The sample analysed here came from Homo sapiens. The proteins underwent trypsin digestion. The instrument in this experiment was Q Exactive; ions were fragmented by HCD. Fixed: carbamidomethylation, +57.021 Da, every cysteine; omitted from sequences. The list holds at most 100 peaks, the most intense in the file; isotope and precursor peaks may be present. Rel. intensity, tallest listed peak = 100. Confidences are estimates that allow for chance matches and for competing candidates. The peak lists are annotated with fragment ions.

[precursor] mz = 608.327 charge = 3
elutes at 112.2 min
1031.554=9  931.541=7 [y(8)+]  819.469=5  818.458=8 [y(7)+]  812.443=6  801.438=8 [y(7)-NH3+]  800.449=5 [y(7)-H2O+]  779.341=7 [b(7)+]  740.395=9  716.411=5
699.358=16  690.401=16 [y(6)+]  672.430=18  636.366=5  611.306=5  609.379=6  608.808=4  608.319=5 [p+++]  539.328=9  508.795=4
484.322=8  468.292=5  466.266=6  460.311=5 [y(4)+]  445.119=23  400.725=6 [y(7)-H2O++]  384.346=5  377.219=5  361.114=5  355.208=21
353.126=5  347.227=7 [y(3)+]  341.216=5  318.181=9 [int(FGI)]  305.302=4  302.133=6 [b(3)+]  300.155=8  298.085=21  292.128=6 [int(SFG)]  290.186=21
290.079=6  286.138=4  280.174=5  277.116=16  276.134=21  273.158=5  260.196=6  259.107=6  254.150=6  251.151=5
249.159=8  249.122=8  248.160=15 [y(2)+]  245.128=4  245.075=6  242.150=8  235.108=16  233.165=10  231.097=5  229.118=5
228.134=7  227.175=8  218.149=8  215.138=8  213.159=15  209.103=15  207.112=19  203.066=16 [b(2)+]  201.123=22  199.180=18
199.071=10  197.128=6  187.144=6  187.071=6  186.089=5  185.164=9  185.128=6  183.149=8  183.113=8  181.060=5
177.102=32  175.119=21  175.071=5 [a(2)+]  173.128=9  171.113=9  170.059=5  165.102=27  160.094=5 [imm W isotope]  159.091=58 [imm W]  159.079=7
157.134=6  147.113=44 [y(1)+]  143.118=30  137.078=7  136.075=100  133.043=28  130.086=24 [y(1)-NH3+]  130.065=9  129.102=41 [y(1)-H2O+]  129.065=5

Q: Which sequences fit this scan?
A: SDVWSFGILQTELVTK
Assignment confidence: firm, 99%
Other contenders: none

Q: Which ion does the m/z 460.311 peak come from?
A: You are looking at y(4)+ at m/z 460.311, which corresponds to the last 4 residues (LVTK), charge 1+.